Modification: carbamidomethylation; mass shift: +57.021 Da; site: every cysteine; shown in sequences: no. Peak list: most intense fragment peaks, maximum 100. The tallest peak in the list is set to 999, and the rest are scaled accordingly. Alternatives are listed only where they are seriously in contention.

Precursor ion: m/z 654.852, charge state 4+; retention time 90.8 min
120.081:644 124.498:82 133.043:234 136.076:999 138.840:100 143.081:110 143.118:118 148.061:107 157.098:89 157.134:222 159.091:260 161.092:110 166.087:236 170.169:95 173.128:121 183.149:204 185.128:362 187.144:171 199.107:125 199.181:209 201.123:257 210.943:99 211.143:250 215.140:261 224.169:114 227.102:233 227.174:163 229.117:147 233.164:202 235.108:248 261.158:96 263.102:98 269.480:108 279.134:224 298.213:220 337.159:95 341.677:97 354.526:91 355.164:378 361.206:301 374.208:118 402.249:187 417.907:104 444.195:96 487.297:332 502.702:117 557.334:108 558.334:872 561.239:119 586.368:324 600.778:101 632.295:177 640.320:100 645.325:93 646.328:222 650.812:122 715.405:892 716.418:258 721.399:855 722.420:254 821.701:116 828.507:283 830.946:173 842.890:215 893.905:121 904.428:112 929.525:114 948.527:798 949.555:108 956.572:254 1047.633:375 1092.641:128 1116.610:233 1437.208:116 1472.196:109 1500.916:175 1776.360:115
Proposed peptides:
1. PIYLVEIQCPEQVVGGIYGVLNR: 99%
Matched intensity: 54%
Bonds covered: 13 of 22
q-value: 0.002
Protein: Elongation factor 2 (EEF2, P13639)
Location: 743-765
Neutral mass: 2615.379 Da
Annotated peaks:
m/z 136.076: imm Y
m/z 715.405: b6
m/z 558.334: y5
m/z 721.399: y6
m/z 948.527: y9
m/z 355.164: PEQ internal
m/z 1047.633: y10
m/z 487.297: b4
m/z 586.368: b5
m/z 361.206: y6^2+
m/z 828.507: b7
m/z 716.418: b6 isotope
m/z 201.123: VE-CO internal
m/z 956.572: b8
m/z 211.143: b2
m/z 133.043: imm C(cam)
m/z 1116.610: b9
m/z 227.102: PE internal
m/z 183.149: a2
m/z 402.249: y3
m/z 830.946: y15^2+
m/z 229.117: VE internal
m/z 199.107: PE-CO internal
m/z 374.208: b3
m/z 337.159: PEQ-H2O internal
m/z 157.098: VG internal

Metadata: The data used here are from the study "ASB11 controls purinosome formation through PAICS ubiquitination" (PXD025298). Origin (species): Homo sapiens. Conditions of this sample: material: kidney cells; treatment: proteasome inhibitor MG132; dose: 1 mM; time: 16 hours; medium: SILAC DMEM with 10% dialyzed fetal bovine serum; extract: K-ε-GG ubiquitin remnant peptide enrichment; method: SILAC (heavy Arg10/Lys6 vs light), Orbitrap Elite; silac mix: ASB11 overexpression (heavy) vs empty vector (light). The protein sample was treated with trypsin for digestion. Note that fragmentation was by HCD.